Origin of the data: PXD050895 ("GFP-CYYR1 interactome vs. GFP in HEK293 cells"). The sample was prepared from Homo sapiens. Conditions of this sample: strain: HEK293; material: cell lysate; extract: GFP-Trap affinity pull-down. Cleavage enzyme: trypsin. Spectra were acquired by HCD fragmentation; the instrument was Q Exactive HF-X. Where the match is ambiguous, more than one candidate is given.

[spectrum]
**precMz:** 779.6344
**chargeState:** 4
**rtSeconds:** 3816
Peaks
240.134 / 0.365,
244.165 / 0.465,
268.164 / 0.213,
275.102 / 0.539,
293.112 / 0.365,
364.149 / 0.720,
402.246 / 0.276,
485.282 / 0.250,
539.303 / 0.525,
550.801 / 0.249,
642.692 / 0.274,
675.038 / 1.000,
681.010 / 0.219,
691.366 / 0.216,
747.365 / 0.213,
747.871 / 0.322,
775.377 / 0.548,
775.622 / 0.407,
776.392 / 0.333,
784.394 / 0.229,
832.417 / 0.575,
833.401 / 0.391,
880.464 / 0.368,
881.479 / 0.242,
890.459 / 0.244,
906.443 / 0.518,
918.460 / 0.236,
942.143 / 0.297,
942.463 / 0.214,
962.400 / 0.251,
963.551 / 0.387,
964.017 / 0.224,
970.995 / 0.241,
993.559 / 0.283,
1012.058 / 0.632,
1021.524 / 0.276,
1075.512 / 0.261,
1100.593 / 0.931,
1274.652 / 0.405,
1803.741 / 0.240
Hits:
#1 [Acetyl]-SYAEKPDEITKDEWMEKLNNLHVQR: high, 90%
Chemical formula: C136H211N37O45S | Calculated mass: 3114.5080 Da | Precursor error: +0.1 ppm | Explained intensity: 41% | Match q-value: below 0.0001 | Neutral mass: 3114.508 Da | Order not shown by the fragments: S1-Y2, E4-K5, P6-E8, T10-K11, D12-W14, M15-K17, N19-L21, V23-R25
Fragment assignments: 275.102 -> b2-H2O, 293.112 -> b2, 364.149 -> b3, 402.246 -> y3, 539.303 -> y4, 681.010 -> y16^3+, 691.366 -> y11^2+, 775.377 -> parent-NH3^4+, 775.622 -> parent-NH3^4+ iso1, 832.417 -> y20^3+, 880.464 -> y7, 906.443 -> y14^2+, 962.400 -> b8, 993.559 -> y8, 1075.512 -> b9